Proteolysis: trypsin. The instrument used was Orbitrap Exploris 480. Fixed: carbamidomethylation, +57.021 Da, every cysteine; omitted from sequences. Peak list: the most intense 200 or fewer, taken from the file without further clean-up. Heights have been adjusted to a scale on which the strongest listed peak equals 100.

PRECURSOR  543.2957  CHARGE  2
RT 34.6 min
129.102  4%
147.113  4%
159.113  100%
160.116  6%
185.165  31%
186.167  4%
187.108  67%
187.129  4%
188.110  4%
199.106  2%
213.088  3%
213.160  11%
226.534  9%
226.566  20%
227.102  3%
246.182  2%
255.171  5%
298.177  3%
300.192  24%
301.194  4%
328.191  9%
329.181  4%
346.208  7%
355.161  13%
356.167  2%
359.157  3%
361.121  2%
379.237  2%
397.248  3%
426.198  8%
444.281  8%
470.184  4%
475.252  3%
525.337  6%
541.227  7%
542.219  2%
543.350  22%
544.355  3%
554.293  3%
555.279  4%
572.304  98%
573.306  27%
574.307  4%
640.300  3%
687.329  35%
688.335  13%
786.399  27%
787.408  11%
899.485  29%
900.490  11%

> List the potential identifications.
SVLVDPEQAK
Match probability: 99%

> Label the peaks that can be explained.
129.10 -> y1-H2O | 147.11 -> y1 | 159.11 -> a2 | 160.12 -> a2 13C | 185.17 -> internal-VL-CO | 186.17 -> internal-VL-CO 13C | 187.11 -> b2 | 188.11 -> b2 13C | 199.11 -> internal-PE-CO | 213.09 -> internal-DP | 213.16 -> internal-VL | 227.10 -> internal-PE | 300.19 -> b3 | 301.19 -> b3 13C | 329.18 -> y3-NH3 | 346.21 -> y3 | 355.16 -> internal-PEQ | 356.17 -> internal-PEQ 13C | 426.20 -> internal-PEQA | 475.25 -> y4 | 554.29 -> y5-H2O | 555.28 -> y5-NH3 | 572.30 -> y5 | 573.31 -> y5 13C | 574.31 -> y5 13C2 | 687.33 -> y6 | 688.34 -> y6 13C | 786.40 -> y7 | 787.41 -> y7 13C | 899.49 -> y8 | 900.49 -> y8 13C

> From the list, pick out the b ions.
b2 and b3.

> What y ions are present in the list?
y1, y3, y4, y5, y6, y7 and y8.